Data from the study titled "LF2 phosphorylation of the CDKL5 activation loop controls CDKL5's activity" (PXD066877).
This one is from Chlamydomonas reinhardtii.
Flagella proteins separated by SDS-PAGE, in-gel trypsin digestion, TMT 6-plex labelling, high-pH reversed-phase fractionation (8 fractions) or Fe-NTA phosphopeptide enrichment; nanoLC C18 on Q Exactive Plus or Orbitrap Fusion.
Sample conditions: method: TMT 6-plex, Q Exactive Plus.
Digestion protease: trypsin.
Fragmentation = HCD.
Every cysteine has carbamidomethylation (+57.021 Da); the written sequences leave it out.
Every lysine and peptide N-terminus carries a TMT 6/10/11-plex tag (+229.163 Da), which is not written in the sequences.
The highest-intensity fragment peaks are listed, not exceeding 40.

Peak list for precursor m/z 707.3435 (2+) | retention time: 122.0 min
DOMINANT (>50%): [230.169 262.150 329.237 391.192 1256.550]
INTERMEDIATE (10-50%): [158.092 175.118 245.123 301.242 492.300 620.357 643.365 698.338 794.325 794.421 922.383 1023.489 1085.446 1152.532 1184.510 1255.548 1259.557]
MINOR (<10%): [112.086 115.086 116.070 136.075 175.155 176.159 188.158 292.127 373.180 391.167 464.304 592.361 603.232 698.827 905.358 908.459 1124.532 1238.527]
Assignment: VYQSSNDESR
Conf.: almost certain, 99%
Modified residues: only the fixed ones
Chemical formula: C55[13C]4H93N16[15N]O23
Precursor mass error: -0.7 ppm
Intensity explained: 79%
Bonds covered: 8 of 9
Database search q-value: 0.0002
Protein's organism: Chlamydomonas reinhardtii
Residues whose order the peaks leave open: none
Identified fragments:
230.17	whole tag
262.15	y2
391.19	y3
329.24	b1
301.24	a1
1085.45	y9
1023.49	b7
175.12	y1
492.30	b2
620.36	b3
158.09	y1-NH3
245.12	y2-NH3
698.34	prec-H2O++
1152.53	b8
922.38	y8
794.33	y7
794.42	b5
373.18	y3-H2O
112.09	imm. R-NH3
908.46	b6
136.08	imm. Y
592.36	a3
698.83	prec-NH3++
603.23	y5-NH3
292.13	internal-YQ
905.36	y8-NH3
1124.53	a8
464.30	a2